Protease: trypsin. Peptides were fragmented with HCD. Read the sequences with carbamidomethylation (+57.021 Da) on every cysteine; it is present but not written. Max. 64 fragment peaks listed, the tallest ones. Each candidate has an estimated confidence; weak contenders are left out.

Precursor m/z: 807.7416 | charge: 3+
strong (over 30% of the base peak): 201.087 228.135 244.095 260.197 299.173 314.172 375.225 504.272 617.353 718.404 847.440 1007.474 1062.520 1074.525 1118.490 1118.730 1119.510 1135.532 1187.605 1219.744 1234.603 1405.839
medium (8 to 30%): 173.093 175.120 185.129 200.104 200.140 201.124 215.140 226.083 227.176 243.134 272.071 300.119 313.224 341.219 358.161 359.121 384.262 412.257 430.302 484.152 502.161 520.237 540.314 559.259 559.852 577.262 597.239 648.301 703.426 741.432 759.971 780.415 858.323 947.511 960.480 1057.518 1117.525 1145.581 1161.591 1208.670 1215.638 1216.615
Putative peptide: GGLLAQADYANLVQCETLEDLK 99%
Mods: only the fixed ones
Chemical formula: C104H169N27O37S
Calculated monoisotopic mass: 2420.1893 Da
Precursor mass error: +5.6 ppm
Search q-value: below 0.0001
Order taken from the database: G1-L3, A7-A10, L21-K22
Fragment matches:
185.129: internal LA
200.104: internal AQ
200.140: a(3)
215.140: internal TL
227.176: internal LL
228.135: b(3)
243.134: internal LE
260.197: y(2)
299.173: internal ANL
313.224: a(4)
341.219: b(4)
358.161: internal LED
375.225: y(3)
384.262: a(5)
412.257: b(5)
504.272: y(4)
540.314: b(6)
559.259: y(9)-18(2+)
617.353: y(5)
718.404: y(6)
847.440: y(7)
960.480: b(10)
1007.474: y(8)
1074.525: b(11)
1117.525: y(9)-18
1135.532: y(9)
1145.581: y(20)-17(2+)
1187.605: b(12)
1234.603: y(10)